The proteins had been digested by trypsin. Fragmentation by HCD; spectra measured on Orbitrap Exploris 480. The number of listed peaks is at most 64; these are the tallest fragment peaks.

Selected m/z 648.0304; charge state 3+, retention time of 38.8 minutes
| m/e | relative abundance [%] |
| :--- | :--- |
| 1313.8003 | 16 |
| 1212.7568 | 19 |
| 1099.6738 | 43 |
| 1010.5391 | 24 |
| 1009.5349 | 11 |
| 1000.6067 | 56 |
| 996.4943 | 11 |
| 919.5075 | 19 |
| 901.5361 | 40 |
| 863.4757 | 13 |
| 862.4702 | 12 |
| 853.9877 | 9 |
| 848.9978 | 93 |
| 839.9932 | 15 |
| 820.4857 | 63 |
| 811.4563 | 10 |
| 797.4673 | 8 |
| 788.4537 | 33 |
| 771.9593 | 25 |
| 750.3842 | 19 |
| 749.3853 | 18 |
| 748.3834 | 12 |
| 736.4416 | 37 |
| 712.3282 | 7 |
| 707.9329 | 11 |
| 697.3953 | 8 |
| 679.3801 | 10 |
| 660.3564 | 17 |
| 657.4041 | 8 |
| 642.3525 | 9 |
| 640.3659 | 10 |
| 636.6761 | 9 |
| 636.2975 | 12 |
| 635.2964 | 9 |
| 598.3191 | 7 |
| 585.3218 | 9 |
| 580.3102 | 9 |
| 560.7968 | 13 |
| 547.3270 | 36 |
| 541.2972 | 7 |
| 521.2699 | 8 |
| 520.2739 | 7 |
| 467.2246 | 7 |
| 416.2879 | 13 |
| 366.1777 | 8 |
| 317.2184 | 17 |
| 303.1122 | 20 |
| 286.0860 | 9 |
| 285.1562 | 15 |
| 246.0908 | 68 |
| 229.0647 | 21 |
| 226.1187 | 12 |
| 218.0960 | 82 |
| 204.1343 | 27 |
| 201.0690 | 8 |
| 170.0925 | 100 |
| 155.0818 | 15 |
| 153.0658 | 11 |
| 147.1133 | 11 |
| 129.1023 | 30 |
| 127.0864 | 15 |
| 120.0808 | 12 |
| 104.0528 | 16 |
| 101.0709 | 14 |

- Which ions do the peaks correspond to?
  104.0528 M immonium; 127.0864 int GP-CO; 129.1023 y1-H2O; 147.1133 y1; 155.0818 int GP; 204.1343 y2; 218.0960 a2; 226.1187 int GPA; 229.0647 b2-NH3; 246.0908 b2; 286.0860 b3-NH3; 303.1122 b3; 317.2184 y3; 416.2879 y4; 541.2972 int PAGTTL; 547.3270 y16 3+; 642.3525 p-NH3 3+; 657.4041 y12 2+; 660.3564 y6; 707.9329 y13 2+; 736.4416 y14 2+; 771.9593 y15 2+; 788.4537 y7; 820.4857 y16 2+; 839.9932 y17-H2O 2+; 848.9978 y17 2+; 901.5361 y8; 1000.6067 y9; 1099.6738 y10; 1212.7568 y11; 1313.8003 y12

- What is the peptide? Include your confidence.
  NMGPAGTTLVVIKEDVLGK [secure]